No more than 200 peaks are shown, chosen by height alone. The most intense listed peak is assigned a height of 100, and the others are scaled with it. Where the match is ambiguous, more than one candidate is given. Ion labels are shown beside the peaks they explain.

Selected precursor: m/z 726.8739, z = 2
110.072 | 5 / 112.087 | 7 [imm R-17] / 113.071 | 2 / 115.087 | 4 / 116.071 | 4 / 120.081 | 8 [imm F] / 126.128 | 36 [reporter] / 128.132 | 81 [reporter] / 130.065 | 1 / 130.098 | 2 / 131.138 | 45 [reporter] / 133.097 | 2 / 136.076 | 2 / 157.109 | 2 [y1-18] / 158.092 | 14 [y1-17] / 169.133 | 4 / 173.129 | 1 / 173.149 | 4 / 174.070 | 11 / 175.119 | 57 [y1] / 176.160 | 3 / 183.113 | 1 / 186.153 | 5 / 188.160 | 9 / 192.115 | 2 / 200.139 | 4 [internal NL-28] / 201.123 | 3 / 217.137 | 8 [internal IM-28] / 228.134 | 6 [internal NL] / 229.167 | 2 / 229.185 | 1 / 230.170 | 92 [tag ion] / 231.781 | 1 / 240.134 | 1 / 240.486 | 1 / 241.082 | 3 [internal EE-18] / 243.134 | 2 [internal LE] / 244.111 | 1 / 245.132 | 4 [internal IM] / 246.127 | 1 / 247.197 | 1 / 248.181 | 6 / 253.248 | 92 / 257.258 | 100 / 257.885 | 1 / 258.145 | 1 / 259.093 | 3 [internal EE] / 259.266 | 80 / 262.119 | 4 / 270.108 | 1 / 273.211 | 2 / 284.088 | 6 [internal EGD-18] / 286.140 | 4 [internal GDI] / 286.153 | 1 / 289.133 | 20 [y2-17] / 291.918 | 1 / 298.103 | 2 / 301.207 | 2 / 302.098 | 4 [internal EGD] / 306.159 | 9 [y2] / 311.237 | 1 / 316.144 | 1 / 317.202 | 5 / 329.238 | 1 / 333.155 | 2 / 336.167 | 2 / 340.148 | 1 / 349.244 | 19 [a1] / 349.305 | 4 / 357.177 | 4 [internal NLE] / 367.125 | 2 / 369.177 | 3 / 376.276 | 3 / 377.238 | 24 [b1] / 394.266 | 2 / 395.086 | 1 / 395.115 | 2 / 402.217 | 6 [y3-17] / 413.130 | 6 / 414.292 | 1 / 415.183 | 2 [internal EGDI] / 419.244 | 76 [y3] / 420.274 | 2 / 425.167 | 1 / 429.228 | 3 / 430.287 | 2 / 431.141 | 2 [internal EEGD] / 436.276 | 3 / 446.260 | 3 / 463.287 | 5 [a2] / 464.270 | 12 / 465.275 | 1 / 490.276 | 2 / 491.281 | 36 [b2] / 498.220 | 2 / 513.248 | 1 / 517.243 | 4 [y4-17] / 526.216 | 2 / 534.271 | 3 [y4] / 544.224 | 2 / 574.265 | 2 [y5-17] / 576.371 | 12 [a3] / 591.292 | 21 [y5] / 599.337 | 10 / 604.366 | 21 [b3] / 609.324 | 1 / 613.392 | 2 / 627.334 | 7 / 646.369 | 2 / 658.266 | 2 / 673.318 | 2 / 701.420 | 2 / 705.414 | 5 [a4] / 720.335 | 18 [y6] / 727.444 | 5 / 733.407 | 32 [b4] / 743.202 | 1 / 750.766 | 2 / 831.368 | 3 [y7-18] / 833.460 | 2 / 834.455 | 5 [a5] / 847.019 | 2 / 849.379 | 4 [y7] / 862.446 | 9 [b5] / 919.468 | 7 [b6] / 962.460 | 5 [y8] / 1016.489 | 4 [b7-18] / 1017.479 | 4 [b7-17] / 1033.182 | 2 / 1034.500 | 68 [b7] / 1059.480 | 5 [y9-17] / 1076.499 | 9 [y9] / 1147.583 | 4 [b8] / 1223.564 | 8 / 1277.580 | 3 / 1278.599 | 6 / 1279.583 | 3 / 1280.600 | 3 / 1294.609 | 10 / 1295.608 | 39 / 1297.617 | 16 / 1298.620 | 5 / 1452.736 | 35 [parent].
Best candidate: (+229.16)-FNLEEGDIMR
Certainty: confident, 99%
Modified residues: a TMT 6/10/11-plex tag on the N-terminus
Elemental formula: C60[13C]4H102N15[15N]O20S
Theoretical neutral mass: 1451.7282 Da
Mass error: +3.5 ppm
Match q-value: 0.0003
Order not shown by the fragments: none

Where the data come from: The sample is from Lathyrus oleraceus subsp. oleraceus. Recorded for this sample: material: seed protein isolate. The digest was prepared with trypsin. Spectra were acquired on Q Exactive.